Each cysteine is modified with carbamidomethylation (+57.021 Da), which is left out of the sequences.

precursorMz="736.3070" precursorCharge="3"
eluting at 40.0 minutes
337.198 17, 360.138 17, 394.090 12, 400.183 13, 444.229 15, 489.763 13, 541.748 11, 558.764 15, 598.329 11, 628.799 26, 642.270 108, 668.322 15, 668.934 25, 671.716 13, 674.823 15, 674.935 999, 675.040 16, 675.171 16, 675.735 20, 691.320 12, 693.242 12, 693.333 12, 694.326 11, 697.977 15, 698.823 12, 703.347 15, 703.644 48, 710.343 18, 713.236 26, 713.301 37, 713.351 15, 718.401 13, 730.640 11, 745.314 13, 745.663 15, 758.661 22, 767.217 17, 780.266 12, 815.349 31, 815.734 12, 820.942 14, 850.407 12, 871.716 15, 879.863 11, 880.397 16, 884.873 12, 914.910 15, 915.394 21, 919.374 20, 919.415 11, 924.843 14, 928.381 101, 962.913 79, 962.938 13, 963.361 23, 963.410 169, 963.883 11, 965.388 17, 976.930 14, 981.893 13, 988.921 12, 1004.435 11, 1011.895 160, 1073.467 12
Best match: ALPS(+79.97)EDEEGQDDKDFYLR, 0.99
Formula: C91H136N23O39P; Calculated monoisotopic mass: 2205.9103 Da; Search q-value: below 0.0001; Neutral mass: 2205.899 Da; Order not fixed by the main ion series: A1-L2, G9-K13, F15-R18
Ions assigned:
598.329: y4
713.351: y5
628.799: y10^2
693.333: y11^2
815.349: y13^2
879.863: y14^2
963.361: y15^2
1011.895: y16^2
674.935: y16^3
693.242: b6
962.913: y16-H3PO4^2
703.644: precursor-H3PO4^3
730.640: precursor-NH3^3
963.410: y16-H3PO4^2 iso1

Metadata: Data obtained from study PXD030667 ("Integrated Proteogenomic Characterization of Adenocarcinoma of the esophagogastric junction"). Sample source (organism): Homo sapiens. Enzymatic digestion was performed using trypsin. Spectrometer: autoflex.